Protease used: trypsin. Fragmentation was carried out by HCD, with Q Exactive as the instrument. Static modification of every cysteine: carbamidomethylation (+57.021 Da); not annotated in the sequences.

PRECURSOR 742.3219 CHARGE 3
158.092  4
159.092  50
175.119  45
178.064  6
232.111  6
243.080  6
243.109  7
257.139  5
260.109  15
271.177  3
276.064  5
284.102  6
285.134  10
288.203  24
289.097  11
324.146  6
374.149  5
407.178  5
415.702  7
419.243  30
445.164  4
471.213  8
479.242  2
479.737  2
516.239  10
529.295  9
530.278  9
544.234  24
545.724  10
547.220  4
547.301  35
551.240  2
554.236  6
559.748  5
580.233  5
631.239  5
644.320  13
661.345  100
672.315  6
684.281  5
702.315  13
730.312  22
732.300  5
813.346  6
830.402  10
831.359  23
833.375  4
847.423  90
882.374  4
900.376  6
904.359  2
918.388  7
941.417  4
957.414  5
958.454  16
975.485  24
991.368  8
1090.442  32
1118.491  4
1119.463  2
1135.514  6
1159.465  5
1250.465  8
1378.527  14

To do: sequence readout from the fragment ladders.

In neutral form, the 3+ precursor at m/z 742.3219 has a mass of 2223.944 Da.

y ladder as read from the C-terminus, with water plus a proton (19.018) as the base:
y1 175.119: +156.101 = R
y2 288.203: +113.084 = L/I
y3 419.243: +131.040 = M
y4 547.301: +128.058 = Q
y5 661.345: +114.044 = N
y6 847.423: +186.078 = W
y7 975.485: +128.062 = Q
y8 1135.514: +160.029 = C(+57.02)
MH+ - last y ion: 1089.44 = an unresolved gap

b ladder, starting at 1.007 for a proton, read from the N-terminus:
b2 260.109: +259.102 = perhaps C(+57.02) + V, or M + Q (order unknown)
b3 407.178: +147.069 = F
b4 544.234: +137.056 = H
b5 730.312: +186.078 = W
b6 831.359: +101.047 = T
b7 918.388: +87.029 = S
b9 1090.442: +172.054 = perhaps D + G (order unknown)
b10 1250.465: +160.023 = C(+57.02)
b11 1378.527: +128.062 = Q

Combined: [259.102 Da]FHWTS[172.054 Da]CQWNQMLR. These steps give only the mass of each gap. Any L could be I.

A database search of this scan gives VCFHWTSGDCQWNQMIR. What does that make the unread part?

259.102 Da is VC[Carbamidomethyl], whose residues add up to 259.099.
172.054 Da is GD, whose residues add up to 172.048.
The peptide's calculated mass is 2223.940 Da.

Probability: 0.99
What each peak is: y(1)-NH3 (158.092); Imm-W (159.092); y(1) (175.119); a(2) (232.111); int(NQ) (243.109); int(FH-CO) (257.139); b(2) (260.109); y(2)-NH3 (271.177); int(DC) (276.064); int(FH) (285.134); y(2) (288.203); int(CQ) (289.097); int(HW) (324.146); int(NQM) (374.149); b(3) (407.178); y(6)-NH3^2 (415.702); y(3) (419.243); int(CFH) (445.164); int(FHW) (471.213); a(4) (516.239); y(4)-H2O (529.295); y(4)-NH3 (530.278); b(4) (544.234); b(9)^2 (545.724); y(4) (547.301); y(8)-NH3^2 (559.748); y(5)-NH3 (644.320); y(5) (661.345); a(5) (702.315); b(5) (730.312); b(6)-H2O (813.346); y(6)-NH3 (830.402); b(6) (831.359); y(6) (847.423); b(7)-H2O (900.376); b(7) (918.388); y(7)-NH3 (958.454); y(7) (975.485); b(9) (1090.442); y(8)-NH3 (1118.491); y(8) (1135.514); b(10) (1250.465); b(11) (1378.527)